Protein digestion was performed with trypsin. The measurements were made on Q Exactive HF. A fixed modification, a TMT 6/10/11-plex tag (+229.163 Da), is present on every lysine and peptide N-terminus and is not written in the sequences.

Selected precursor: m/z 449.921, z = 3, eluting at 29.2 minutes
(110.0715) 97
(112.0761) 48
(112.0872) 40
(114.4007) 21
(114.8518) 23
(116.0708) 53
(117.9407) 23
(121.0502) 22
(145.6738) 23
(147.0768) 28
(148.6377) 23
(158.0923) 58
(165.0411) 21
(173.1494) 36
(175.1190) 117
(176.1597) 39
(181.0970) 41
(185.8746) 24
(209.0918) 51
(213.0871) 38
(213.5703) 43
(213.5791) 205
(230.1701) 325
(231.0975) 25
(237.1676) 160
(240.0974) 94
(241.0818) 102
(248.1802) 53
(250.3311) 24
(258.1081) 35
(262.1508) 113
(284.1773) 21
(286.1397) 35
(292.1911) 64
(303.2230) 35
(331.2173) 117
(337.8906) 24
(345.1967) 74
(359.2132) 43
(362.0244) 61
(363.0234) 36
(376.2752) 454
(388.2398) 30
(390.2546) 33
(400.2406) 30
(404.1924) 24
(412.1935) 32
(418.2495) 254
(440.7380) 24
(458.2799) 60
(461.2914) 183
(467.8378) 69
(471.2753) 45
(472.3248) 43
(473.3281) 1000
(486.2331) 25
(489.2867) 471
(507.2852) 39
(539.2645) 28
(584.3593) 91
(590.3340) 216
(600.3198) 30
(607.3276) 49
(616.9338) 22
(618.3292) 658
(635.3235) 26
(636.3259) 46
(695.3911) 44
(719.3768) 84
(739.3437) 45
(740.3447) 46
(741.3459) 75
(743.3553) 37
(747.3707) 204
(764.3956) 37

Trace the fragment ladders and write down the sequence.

The 3+ precursor at m/z 449.921 corresponds to a neutral mass of 1346.741 Da.

Reading from the N-terminal end, the b series starts at a proton (1.007):
b1 331.2173: +330.2100 = T with the terminal +229.16
b2 418.2495: +87.0322 = S
b3 489.2867: +71.0372 = A
b4 618.3292: +129.0425 = E
b5 747.3707: +129.0415 = E
From the final b ion to the whole peptide (MH+ minus water): 582.37 = an unread stretch

That gives TSAEE[gap 582.37]; these steps do not settle the rest.

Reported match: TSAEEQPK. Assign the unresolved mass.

QPK[TMT6plex] accounts for the 582.37 gap (calc. 582.369).
Whole peptide: calculated 1346.745 Da, measured 1346.741.

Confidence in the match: 0.99
Fragment ions:
mz,ion
473.3281,y2
618.3292,b4
489.2867,b3
376.2752,y1
230.1701,intact tag
418.2495,b2
590.3340,a4
747.3707,b5
461.2914,a3
237.1676,y2^2
331.2173,b1
240.0974,internal-EQ-H2O
584.3593,y3-NH3
719.3768,a5
471.2753,b3-H2O
303.2230,a1
258.1081,internal-EQ
390.2546,a2
600.3198,b4-H2O
400.2406,b2-H2O